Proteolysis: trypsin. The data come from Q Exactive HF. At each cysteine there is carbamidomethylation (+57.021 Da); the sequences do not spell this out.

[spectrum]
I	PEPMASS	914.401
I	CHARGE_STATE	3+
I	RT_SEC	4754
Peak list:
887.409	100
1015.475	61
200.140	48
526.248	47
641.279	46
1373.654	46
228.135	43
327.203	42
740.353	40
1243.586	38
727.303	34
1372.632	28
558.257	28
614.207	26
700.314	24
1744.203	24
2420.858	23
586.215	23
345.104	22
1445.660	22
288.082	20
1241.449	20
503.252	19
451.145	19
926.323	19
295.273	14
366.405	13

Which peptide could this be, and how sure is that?
* N(deam)GDYYLANDDNIEDIQFVDSYEK: 95%

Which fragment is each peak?
y4+: 526.25
y5+: 641.28
y6+: 740.35
y7+: 887.41
y8+: 1015.48
y10+: 1243.59
y11+: 1372.63
b3+: 288.08
b4+: 451.15
b5+: 614.21
b6+: 727.30
a5+: 586.22
internal-NI-CO: 200.14
internal-NI: 228.14
internal-NDD: 345.10

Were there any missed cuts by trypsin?
No missed sites.

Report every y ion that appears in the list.
y4, y5, y6, y7, y8, y10 and y11.

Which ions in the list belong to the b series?
b3, b4, b5 and b6.